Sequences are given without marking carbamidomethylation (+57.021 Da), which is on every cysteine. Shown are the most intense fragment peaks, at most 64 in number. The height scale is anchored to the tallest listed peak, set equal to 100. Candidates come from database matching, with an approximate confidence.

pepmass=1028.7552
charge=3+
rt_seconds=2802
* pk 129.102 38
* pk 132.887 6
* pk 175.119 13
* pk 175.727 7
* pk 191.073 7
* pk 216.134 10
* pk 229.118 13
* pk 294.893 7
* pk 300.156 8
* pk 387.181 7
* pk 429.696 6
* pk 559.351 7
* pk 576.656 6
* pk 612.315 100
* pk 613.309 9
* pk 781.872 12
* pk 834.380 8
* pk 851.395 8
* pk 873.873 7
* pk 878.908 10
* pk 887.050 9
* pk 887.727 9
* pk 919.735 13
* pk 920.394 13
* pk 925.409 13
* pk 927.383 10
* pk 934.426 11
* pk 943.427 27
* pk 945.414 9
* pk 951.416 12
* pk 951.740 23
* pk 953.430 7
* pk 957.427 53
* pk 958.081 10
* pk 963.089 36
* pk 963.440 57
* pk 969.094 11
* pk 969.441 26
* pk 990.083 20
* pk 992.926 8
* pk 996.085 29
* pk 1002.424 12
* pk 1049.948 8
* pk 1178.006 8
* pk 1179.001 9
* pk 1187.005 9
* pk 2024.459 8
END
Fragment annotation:
y_1+ 175.12
b_2+ 229.12
b_3+ 300.16
b_4+ 387.18
y_11++ 612.32
y_9-NH3+ 953.43
b_9+ 1002.42
y_19-H3PO4++ 1049.95
ID: IDASKNEEDEGHS(ph)NSS(ph)PRHSEAATAQR isolated at M+1, probability 0.45; IDASKNEEDEGHSNS(ph)S(ph)PRHSEAATAQR isolated at M+1, probability 0.25; IDAS(ph)KNEEDEGHSNSS(ph)PRHSEAATAQR isolated at M+1, probability 0.05; none of these, probability 0.25
Localization is not certain.
Measured neutral mass: 3083.244 Da (M+1 peak)

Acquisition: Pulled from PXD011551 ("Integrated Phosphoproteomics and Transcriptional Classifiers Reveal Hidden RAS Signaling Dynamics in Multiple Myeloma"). Derived from Homo sapiens. Experimental condition: health: multiple myeloma; strain: AMO-1; extract: phosphopeptide enrichment (Fe3+-IMAC). Enzymatic digestion was performed using trypsin. The instrument in this experiment was Q Exactive Plus; ions were fragmented by HCD.